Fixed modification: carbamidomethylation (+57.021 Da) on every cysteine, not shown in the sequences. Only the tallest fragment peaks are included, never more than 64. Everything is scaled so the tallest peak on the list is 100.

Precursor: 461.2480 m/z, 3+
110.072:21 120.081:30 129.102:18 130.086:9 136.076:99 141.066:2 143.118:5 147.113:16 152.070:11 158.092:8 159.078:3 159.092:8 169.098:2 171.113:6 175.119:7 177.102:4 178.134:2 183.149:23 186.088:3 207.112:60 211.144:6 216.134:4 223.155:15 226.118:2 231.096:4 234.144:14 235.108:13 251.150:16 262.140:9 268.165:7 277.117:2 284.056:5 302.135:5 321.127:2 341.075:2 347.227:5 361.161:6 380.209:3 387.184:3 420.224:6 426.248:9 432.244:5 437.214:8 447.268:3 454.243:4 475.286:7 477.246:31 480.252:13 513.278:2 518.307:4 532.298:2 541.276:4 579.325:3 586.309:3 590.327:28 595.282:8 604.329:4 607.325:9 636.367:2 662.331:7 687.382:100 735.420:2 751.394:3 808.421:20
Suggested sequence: HLGELGLTEAVDK 0.99
Modified residues: none | Formula: C60H100N16O21 | Precursor error: -2.0 ppm | Bond coverage: 7 of 12 | Species: Danio rerio | Neutral mass: 1380.722 Da | Residues whose order the peaks leave open: H1-L2, G3-E4, L5-G6, T8-E9, A10-V11
Peaks accounted for:
110.072 21 imm(H)
120.081 30 none
129.102 18 y1-H2O+
130.086 9 y1-NH3+
136.076 99 none
141.066 2 none
143.118 5 none
147.113 16 y1+
152.070 11 none
158.092 8 none
159.078 3 none
159.092 8 none
169.098 2 none
171.113 6 none
175.119 7 none
177.102 4 none
178.134 2 none
183.149 23 none
186.088 3 none
207.112 60 none
211.144 6 none
216.134 4 none
223.155 15 a2+
226.118 2 none
231.096 4 none
234.144 14 none
235.108 13 none
251.150 16 b2+
262.140 9 y2+
268.165 7 none
277.117 2 none
284.056 5 none
302.135 5 none
321.127 2 none
341.075 2 none
347.227 5 none
361.161 6 none
380.209 3 none
387.184 3 none
420.224 6 none
426.248 9 none
432.244 5 y4+
437.214 8 b4+
447.268 3 none
454.243 4 none
475.286 7 none
477.246 31 none
480.252 13 none
513.278 2 none
518.307 4 none
532.298 2 none
541.276 4 none
579.325 3 a6+
586.309 3 none
590.327 28 none
595.282 8 none
604.329 4 none
607.325 9 b6+
636.367 2 none
662.331 7 y6+
687.382 100 none
735.420 2 none
751.394 3 none
808.421 20 none

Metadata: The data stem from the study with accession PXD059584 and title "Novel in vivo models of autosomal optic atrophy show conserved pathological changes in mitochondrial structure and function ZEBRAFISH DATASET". The biological material was derived from Danio rerio. Recorded for this sample: material: larval heads. Digestion: trypsin. Acquired on Q Exactive. Processing: isotope clusters collapsed and converted to charge 1; other peaks left as measured.